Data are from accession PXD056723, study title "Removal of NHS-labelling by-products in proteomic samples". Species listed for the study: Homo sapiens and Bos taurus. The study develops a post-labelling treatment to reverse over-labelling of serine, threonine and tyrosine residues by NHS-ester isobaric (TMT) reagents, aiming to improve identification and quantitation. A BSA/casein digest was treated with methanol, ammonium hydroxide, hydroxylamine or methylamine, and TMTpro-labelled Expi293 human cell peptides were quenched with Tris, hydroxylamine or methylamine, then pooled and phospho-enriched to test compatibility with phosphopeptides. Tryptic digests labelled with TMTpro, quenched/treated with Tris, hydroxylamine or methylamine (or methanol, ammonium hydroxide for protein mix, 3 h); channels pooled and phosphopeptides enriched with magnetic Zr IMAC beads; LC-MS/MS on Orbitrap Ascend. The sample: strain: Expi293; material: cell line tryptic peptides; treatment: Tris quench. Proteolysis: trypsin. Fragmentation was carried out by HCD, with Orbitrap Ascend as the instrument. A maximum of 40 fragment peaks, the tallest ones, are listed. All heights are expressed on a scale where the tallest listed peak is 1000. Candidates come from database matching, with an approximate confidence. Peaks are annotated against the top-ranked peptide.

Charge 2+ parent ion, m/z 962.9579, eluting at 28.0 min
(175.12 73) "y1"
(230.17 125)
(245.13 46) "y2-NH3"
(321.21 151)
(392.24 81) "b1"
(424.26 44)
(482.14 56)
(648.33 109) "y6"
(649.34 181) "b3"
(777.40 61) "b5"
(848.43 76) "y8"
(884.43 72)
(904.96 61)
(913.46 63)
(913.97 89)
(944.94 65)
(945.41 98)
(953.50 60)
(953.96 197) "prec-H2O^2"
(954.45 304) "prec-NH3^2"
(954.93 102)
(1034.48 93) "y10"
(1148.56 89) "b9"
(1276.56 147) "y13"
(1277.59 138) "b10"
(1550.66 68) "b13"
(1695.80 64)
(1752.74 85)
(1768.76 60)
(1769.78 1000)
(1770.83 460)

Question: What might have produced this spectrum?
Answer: (tmtpro)-SQEGANGEAESGELSR, almost certain

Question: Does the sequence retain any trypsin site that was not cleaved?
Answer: Missed cleavages: none.

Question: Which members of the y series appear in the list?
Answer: y1, y6, y8, y10 and y13.

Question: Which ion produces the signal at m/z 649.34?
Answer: The signal at m/z 649.34 is annotated b3: the first 3 residues (SQE), charge 1+.

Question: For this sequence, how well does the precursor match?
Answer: The calculated value is m/z 962.9620, and the resulting error is -4.3 ppm.